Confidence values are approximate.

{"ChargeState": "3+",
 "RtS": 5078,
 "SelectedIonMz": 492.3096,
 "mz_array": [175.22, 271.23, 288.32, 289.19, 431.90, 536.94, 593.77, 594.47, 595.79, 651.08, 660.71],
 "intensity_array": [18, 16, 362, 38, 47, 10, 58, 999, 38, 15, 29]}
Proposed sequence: (tmt)-K(tmt)FQPLDLR
Assignment confidence: 0.99
Lower-ranked matches: none in contention
Mods: a TMT 6/10/11-plex tag on the N-terminus and a TMT 6/10/11-plex tag on K1
Formula: C63[13C]8H117N15[15N]2O16
Monoisotopic mass: 1473.9073 Da
Error: -0.2 ppm
Explained intensity: 86%
Backbone bonds with an ion: 2 of 7
Neutral mass: 1473.907 Da
Fragment matches:
| m/z | ion |
|---|---|
| 288.32 | y2 |
| 431.90 | b3++ |
| 594.47 | b6++ |

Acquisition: Sample from Paratrimastix pyriformis. Sample conditions: material: cells; tmt channels: differential centrifugation subcellular fractions (LOPIT). Digestion enzyme: trypsin. Setup: Orbitrap Fusion, CID. Fragments were measured at unit resolution, so match them within 0.5 m/z.